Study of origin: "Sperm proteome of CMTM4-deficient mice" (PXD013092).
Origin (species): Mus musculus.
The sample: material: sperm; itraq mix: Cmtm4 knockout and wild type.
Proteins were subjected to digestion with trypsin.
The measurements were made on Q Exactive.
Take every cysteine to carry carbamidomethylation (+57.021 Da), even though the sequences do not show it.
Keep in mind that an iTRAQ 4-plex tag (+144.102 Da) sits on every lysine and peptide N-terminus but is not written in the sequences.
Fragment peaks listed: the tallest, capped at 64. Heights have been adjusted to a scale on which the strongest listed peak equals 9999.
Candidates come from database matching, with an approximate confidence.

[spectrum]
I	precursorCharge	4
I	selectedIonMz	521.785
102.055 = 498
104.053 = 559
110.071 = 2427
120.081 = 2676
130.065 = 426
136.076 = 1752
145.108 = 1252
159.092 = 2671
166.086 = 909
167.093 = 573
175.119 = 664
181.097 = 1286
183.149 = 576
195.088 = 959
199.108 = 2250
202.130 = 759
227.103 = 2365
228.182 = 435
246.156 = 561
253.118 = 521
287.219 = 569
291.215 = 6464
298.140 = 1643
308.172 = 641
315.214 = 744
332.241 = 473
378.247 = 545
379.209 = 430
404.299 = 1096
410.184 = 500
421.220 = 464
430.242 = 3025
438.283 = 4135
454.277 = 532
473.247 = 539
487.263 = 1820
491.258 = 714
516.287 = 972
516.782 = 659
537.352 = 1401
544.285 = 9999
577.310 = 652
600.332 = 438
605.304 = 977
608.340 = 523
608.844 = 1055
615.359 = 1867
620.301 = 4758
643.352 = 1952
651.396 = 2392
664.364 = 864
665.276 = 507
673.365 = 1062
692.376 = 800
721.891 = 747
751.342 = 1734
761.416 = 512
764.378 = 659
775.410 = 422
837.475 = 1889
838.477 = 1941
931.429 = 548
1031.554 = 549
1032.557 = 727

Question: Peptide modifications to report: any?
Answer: Nope.

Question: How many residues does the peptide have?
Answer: 17 residues.

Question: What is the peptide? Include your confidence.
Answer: GLDGGVPEAIGHWNVFK, 99%

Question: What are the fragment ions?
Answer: y1 291.215, y2 438.283, y3 537.352, y4 651.396, y5 837.475, y7 1031.554, y9++ 608.340, b1 202.130, b2 315.214, b3 430.242, b4 487.263, b5 544.285, b6 643.352, a2 287.219, a5 516.287, a6 615.359, int GH-CO 167.093, int GH 195.088, int PE-CO 199.108, int PE 227.103, int PEA 298.140, int IGH 308.172, int AIGH 379.209, int PEAIGH 605.304, immonium E 102.055, immonium H 110.071, immonium F 120.081, immonium W 159.092, cleaved tag 145.108, y5 iso1 838.477

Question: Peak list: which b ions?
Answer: b1, b2, b3, b4, b5 and b6.